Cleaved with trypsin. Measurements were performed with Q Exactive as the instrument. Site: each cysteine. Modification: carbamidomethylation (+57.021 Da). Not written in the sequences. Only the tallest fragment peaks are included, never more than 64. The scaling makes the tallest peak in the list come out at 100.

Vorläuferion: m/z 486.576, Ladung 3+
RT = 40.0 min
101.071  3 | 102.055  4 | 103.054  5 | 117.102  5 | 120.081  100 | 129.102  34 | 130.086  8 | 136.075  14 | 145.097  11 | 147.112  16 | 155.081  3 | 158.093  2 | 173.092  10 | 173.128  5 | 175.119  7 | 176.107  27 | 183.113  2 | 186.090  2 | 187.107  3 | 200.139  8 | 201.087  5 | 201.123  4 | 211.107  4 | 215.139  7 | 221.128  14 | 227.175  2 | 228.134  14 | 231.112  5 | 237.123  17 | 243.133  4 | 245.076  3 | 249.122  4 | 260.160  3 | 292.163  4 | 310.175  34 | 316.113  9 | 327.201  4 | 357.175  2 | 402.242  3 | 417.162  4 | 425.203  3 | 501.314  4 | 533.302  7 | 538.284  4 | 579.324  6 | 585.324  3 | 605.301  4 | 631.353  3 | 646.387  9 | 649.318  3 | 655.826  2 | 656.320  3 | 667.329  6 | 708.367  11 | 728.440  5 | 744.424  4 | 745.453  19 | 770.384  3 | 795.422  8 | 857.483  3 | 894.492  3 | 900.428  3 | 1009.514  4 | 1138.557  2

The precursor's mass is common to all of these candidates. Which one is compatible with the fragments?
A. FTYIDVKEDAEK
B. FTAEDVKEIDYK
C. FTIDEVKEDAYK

(B)

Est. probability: 99%
What each peak is: 120.081 immonium F, 310.175 y2, 129.102 y1-H2O, 147.112 y1, 136.075 immonium Y, 221.128 a2, 145.097 internal-TA-CO, 173.092 internal-TA, 316.113 internal-AED, 130.086 y1-NH3, 795.422 y6, 215.139 internal-EI-CO, 667.329 y5, 231.112 b2-H2O, 201.087 internal-AE, 1009.514 y8, 243.133 internal-EI, 102.055 immonium E, 538.284 y4, 605.301 y10^2, 417.162 internal-TAED, 292.163 a3, 249.122 b2, 425.203 y3, 649.318 y5-H2O, 245.076 internal-ED, 894.492 y7, 155.081 internal-TA-H2O, 655.826 y11^2, 1138.557 y9